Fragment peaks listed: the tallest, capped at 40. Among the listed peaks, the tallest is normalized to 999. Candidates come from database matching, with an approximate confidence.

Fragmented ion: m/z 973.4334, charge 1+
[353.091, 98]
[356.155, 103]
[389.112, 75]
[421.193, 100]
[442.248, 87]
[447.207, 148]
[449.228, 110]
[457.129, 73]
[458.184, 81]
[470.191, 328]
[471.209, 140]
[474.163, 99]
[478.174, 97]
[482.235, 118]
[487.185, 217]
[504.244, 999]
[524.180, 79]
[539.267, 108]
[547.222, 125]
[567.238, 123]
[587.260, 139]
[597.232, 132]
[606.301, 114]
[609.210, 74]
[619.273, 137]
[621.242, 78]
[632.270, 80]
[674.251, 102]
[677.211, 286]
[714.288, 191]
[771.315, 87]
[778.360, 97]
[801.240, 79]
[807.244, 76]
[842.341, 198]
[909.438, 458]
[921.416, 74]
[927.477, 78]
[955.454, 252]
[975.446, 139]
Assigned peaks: 504.24 y5, 619.27 y6 +D, 470.19 b4, 567.24 b5 +P, 714.29 b6 +M(ox), 771.32 b7 +G, 842.34 b8 +A, 909.44 prec-CH4SO, 955.45 prec-H2O
Assignment: PAWDPM(ox)GAL [0.99]
Chemical formula: C44H64N10O13S; Monoisotopic mass: 972.4375 Da; Bond coverage: 6 of 8; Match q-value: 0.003; Protein: Bleomycin hydrolase (BLMH, Q13867); Protein positions: 445-453; Observed mass: 972.426 Da; Residues whose order the peaks leave open: P1-W3

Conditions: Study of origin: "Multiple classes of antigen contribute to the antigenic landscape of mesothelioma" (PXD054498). The biological material was derived from Homo sapiens. Conditions of this sample: material: pleural effusion cells; clinical group: epithelioid malignant pleural mesothelioma; extract: HLA class I peptides (W6/32 immunoprecipitation). The peptides under study were measured in the absence of a protease digestion step. Instrument = Bruker Daltonics timsTOF series.